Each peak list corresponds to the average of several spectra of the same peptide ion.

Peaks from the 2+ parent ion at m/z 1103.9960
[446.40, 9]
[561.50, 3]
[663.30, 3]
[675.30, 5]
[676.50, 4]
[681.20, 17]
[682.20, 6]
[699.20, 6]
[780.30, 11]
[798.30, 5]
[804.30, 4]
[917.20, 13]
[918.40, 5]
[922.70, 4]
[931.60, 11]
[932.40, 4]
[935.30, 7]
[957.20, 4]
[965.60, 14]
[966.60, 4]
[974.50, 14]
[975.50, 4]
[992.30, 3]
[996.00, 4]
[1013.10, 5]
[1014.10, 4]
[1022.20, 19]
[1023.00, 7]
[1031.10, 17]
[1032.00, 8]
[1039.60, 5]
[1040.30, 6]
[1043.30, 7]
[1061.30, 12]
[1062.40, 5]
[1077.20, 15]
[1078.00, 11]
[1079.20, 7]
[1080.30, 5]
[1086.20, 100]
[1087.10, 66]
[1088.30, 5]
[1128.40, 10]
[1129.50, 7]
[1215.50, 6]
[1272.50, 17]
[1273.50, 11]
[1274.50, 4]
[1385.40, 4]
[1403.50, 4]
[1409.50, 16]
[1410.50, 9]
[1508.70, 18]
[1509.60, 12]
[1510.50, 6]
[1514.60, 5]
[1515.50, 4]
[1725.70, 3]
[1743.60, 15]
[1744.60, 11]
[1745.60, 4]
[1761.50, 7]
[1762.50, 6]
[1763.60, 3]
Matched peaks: 446.40 y4, 675.30 y6 +ND, 804.30 y7 +E, 1128.40 y10 +PQV, 1215.50 y11 +S, 1272.50 y12 +G, 1409.50 y13 +H, 1508.70 y14 +V, 931.60 y17++ +HTD, 996.00 y18++ +E, 1039.60 y19++ +S, 699.20 b6, 798.30 b7 +V, 935.30 b8 +H, 992.30 b9 +G, 1403.50 b13, 1761.50 b16 +END, 681.20 b6-H2O, 780.30 b7-H2O, 917.20 b8-H2O, 1061.30 b10-H2O, 1385.40 b13-H2O, 1514.60 b14-H2O, 1743.60 b16-H2O, 974.50 b18++ or b9-H2O, 682.20 b6-H2O isotope, 1062.40 b10-H2O isotope, 1129.50 y10 isotope, 1273.50 y12 isotope, 1410.50 y13 isotope, 1509.60 y14 isotope, 1762.50 b16 isotope
Top candidate: ESEHTDVHGSPQVENDGELK
ID confidence: 0.99
Chemical formula: C90H139N27O38 | Calculated monoisotopic mass: 2205.9774 Da | Intensity explained: 43% | Protein match: Solute carrier organic anion transporter family member 1A1 (Slco1a1, P46720) | Location: 648-667 | Protein's organism: Rattus norvegicus

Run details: The origin of the sample is Rattus norvegicus. MS2 fragmentation method: CID. Expect fragment mass errors of up to 0.5 m/z.